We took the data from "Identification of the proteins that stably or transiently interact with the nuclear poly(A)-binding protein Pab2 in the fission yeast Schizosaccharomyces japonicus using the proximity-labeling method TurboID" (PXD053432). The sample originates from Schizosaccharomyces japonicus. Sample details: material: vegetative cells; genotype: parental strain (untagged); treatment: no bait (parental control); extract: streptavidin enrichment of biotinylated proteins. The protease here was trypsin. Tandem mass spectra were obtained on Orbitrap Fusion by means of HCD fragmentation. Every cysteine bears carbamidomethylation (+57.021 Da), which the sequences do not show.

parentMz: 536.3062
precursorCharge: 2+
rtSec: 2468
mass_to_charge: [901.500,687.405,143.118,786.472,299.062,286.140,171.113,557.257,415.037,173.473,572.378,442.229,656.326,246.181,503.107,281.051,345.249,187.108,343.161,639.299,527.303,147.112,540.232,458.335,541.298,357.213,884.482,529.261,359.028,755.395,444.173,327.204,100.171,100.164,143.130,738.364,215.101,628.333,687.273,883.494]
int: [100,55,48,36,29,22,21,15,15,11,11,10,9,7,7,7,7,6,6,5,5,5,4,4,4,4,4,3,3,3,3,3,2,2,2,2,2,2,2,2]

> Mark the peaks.
143.118 [a2], 147.112 [y1], 171.113 [b2], 187.108 [internal DV-CO], 215.101 [internal DV], 246.181 [y2], 286.140 [b3], 327.204 [internal NLV], 343.161 [internal DNL], 345.249 [y3], 442.229 [internal VDNL], 444.173 [internal DVDN], 458.335 [y4], 527.303 [p-H2O 2+], 572.378 [y5], 687.405 [y6], 786.472 [y7], 883.494 [y8-H2O], 884.482 [y8-NH3], 901.500 [y8]

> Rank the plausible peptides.
GLDVDNLVVK, probability 99%

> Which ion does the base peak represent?
Ion: y8. m/z: 901.500. Corresponds to the last 8 residues (DVDNLVVK), charge 1+.